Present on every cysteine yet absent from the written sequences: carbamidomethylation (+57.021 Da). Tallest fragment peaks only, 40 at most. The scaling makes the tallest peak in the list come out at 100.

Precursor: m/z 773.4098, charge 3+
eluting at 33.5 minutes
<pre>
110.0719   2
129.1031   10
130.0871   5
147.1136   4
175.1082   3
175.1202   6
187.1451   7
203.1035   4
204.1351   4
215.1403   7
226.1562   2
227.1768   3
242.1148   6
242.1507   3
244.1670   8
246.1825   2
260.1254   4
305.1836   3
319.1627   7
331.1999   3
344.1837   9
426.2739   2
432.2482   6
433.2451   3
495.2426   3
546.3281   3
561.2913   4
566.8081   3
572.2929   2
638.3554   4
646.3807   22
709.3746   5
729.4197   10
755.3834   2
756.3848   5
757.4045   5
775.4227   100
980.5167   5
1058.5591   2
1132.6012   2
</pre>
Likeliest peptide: TTGVN[Deamidated]GSTNKPKPPTQAPPEAPK
Confidence in the match: moderate
Not ruled out: TTGVNGSTN[Deamidated]KPKPPTQAPPEAPK - very low
Precursor neutral mass: 2317.208 Da
Peak annotations for the leading candidate:
<pre>
110.0719   2 = ?
129.1031   10 = y1-H2O+
130.0871   5 = y1-NH3+
147.1136   4 = y1+
175.1082   3 = a2+
175.1202   6 = ?
187.1451   7 = ?
203.1035   4 = b2+
204.1351   4 = ?
215.1403   7 = ?
226.1562   2 = y2-H2O+
227.1768   3 = ?
242.1148   6 = b3-H2O+
242.1507   3 = ?
244.1670   8 = y2+
246.1825   2 = ?
260.1254   4 = b3+
305.1836   3 = ?
319.1627   7 = ?
331.1999   3 = ?
344.1837   9 = ?
426.2739   2 = ?
432.2482   6 = ?
433.2451   3 = ?
495.2426   3 = ?
546.3281   3 = ?
561.2913   4 = ?
566.8081   3 = y11++
572.2929   2 = ?
638.3554   4 = y6+
646.3807   22 = ?
709.3746   5 = ?
729.4197   10 = ?
755.3834   2 = ?
756.3848   5 = ?
757.4045   5 = ?
775.4227   100 = ?
980.5167   5 = y19++
1058.5591   2 = y21++
1132.6012   2 = y11+
</pre>

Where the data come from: Sampled organism(s): Candida albicans. Recorded for this sample: material: isolated mitochondria; extract: FASP trypsin digest. Digested with trypsin. Fragmentation by HCD; spectra measured on LTQ Orbitrap Elite.